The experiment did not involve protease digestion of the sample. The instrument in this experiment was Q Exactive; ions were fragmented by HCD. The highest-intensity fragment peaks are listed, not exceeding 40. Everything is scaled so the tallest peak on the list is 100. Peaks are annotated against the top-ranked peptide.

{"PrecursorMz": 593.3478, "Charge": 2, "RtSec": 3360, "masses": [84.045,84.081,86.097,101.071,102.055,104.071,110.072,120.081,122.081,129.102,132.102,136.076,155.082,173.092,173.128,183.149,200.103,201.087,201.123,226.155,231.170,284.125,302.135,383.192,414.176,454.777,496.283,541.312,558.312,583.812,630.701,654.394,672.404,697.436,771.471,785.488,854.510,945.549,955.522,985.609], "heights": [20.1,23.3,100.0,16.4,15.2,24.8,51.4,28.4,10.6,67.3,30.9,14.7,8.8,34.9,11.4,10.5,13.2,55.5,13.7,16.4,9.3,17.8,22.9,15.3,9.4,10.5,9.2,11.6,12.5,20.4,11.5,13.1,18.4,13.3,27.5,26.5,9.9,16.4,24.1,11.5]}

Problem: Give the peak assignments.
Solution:
m/z 132.102: y1 +L
m/z 231.170: y2 +V
m/z 672.404: y6
m/z 785.488: y7 +L
m/z 985.609: y9 +TV
m/z 201.087: b2 +AE
m/z 302.135: b3 +T
m/z 955.522: b9
m/z 284.125: b3-H2O
m/z 383.192: b4-H2O
m/z 173.092: a2
m/z 173.128: int TV-CO
m/z 201.123: int TV
m/z 84.045: immonium E-H2O
m/z 84.081: immonium K-NH3
m/z 86.097: immonium L/I
m/z 101.071: immonium Q
m/z 102.055: immonium E

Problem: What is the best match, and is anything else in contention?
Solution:
#1 AETVLKQQGVL 99%

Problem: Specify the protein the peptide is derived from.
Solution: Methionine--tRNA ligase, cytoplasmic (MARS1, P56192), residues 186 to 196.

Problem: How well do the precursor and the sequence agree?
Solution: The calculated m/z comes out at 593.3455, for an error of +3.8 ppm.

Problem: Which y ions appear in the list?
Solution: y1, y2, y6, y7 and y9.